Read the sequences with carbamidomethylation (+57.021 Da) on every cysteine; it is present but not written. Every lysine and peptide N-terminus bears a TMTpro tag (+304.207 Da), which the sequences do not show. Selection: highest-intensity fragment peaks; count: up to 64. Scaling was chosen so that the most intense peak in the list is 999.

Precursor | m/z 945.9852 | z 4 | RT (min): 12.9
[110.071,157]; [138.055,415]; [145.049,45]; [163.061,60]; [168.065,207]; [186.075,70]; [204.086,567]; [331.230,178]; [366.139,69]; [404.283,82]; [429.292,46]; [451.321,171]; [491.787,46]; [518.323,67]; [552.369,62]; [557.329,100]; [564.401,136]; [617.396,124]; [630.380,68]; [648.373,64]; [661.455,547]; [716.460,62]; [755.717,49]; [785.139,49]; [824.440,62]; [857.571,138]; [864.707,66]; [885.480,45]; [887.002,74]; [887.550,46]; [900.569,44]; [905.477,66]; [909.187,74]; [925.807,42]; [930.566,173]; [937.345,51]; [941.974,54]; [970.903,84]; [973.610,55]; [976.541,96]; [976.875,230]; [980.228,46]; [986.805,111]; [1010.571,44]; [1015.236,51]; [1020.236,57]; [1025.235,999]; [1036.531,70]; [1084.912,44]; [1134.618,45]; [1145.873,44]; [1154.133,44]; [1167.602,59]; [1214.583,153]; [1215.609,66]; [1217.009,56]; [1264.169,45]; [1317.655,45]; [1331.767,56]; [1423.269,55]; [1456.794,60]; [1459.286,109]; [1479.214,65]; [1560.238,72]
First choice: VNVVNSTLAEVHWDPVPLK plus an N-glycan near 1054 Da; its composition is open, taking the precursor as the M+1 isotope peak [fairly high]
Neutral mass: 3779.912 Da
Assigned peaks:
- immonium H, 110.07
- oxonium HexNAc fragment, 138.06
- oxonium HexNAc-2H2O, 168.07
- oxonium HexNAc-H2O, 186.08
- oxonium HexNAc, 204.09
- y3^2, 331.23
- oxonium HexHexNAc, 366.14
- b1, 404.28
- y5^2, 429.29
- y1, 451.32
- b2, 518.32
- y2, 564.40
- b3, 617.40
- y8^2, 648.37
- y3, 661.46
- b4, 716.46
- y5, 857.57
- Y4^4, 864.71
- Y0^3, 909.19
- Y1^3, 976.88
- b10, 1331.77

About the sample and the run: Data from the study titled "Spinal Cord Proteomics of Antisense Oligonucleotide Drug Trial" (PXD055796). Biological source: Homo sapiens. Recorded for this sample: run type: fraction series; material: spinal cord tissue; extract: high-pH reversed-phase peptide fraction; fraction: 05. Protein cleavage by trypsin. Instrument used: Orbitrap Astral. Fragmentation used: HCD.